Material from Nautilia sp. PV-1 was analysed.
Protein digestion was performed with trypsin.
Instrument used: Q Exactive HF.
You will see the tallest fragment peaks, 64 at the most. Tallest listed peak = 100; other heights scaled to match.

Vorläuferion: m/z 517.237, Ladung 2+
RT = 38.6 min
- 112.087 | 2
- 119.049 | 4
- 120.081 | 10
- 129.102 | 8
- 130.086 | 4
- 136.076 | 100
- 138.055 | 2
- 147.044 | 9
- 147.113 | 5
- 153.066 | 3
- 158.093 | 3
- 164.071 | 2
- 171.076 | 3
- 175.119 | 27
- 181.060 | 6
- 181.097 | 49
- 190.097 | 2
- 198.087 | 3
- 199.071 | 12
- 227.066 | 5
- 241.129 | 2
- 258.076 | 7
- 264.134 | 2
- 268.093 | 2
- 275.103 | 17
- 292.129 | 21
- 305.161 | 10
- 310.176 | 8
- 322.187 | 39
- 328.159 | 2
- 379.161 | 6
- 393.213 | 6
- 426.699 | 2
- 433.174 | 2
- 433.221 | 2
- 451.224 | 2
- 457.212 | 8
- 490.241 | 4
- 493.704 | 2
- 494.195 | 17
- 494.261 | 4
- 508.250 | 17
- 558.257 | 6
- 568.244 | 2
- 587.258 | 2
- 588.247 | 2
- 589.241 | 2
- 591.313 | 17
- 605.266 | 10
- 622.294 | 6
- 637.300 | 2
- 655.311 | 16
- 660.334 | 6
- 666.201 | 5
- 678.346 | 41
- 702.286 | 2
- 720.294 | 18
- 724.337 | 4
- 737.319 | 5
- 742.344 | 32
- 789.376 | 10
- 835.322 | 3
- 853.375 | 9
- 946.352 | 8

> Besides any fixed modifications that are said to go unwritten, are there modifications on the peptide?
Yep: oxidation on M6.

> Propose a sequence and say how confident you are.
YQSPTM(+15.99)YK, 99%

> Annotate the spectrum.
{"y1-H2O": 129.102, "y1-NH3": 130.086, "Imm-Y": 136.076, "y1": 147.113, "a2": 264.134, "b2-NH3": 275.103, "b2": 292.129, "y2": 310.176, "y5^2": 328.159, "b3": 379.161, "y3-CH4SO": 393.213, "y7-H2O^2": 426.699, "internal SPTM(+15.99)": 433.174, "y3": 457.212, "y4-CH4SO": 494.261, "y4": 558.257, "y5-CH4SO": 591.313, "y5-H2O": 637.300, "y5": 655.311, "y6-CH4SO": 678.346, "y6-H2O": 724.337, "y6": 742.344, "y7-NH3": 853.375}

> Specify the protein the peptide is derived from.
PpiC domain-containing protein (NAMH_0972, B9L9R5, Nautilia profundicola), residues 212 to 219.